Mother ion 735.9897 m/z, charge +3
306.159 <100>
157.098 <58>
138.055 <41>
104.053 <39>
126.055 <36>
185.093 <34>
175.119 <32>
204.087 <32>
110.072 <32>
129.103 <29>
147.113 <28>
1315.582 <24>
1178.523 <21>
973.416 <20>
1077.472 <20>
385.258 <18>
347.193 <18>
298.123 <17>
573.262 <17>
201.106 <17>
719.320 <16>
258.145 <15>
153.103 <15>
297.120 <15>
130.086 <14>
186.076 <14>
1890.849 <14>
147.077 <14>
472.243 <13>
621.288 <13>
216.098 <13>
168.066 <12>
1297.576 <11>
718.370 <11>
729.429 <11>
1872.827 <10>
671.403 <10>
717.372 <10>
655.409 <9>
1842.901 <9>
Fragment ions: 147.113: y1+ +K, 347.193: y3+ +AE, 719.320: y6+ +EQD, 1077.472: y10+, 1178.523: y11+ +T, 1315.582: y12+ +H, 1890.849: y18+, 185.093: b2+ +SP, 129.103: y1-H2O+, 130.086: y1-NH3+, 258.145: y2-H2O+, 1297.576: y12-H2O+, 1872.827: y18-H2O+, 298.123: b3-H2O+, 157.098: a2+, 216.098: int(TN), 104.053: M immonium, 110.072: H immonium
Top hit: SPMSTNSSVHTGSDVEQDAEK
P(correct): 0.90
Mods: none
Mass error: -0.9 ppm
Bond coverage: 8 of 20
Source protein: MYND-type zinc finger-containing chromatin reader ZMYND8 (ZMYND8, Q9ULU4)
Residues: 432-452
Precursor neutral mass: 2204.947 Da
Residues whose order the peaks leave open: S1-P2, S4-V9, G12-V15, E16-D18, A19-E20

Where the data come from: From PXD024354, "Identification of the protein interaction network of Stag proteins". Organism(s): Homo sapiens. The sample: strain: HCT116 RAD21-mAID-mClover OsTIR1; material: chromatin-bound protein immunoprecipitate. Proteins were subjected to digestion with trypsin. The spectra were recorded on Q Exactive. Fragments with a clear isotope pattern were recalculated as singly charged ions.